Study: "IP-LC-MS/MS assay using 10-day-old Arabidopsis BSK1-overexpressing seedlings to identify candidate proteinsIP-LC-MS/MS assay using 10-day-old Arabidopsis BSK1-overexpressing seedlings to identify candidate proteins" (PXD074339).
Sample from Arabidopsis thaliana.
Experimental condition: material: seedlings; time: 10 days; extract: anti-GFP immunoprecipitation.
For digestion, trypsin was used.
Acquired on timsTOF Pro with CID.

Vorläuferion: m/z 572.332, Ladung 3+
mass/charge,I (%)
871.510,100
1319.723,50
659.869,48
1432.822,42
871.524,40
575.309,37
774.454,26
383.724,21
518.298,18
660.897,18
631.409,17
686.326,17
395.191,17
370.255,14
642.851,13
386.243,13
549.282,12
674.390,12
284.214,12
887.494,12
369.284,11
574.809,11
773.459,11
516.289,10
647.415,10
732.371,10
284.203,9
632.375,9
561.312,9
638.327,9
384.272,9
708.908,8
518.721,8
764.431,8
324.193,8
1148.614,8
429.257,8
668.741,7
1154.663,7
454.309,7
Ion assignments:
* 871.51 = y8
* 659.87 = y12++
* 774.45 = y7
* 574.81 = y10++
* 284.20 = b3
* 764.43 = y14-NH3++
* 1148.61 = y10
* 454.31 = b5
What it could be:
- AVLIGINYPGTKAELR: 0.90
Modifications: none
Molecular formula: C78H131N21O22
Theoretical neutral mass: 1713.9778 Da
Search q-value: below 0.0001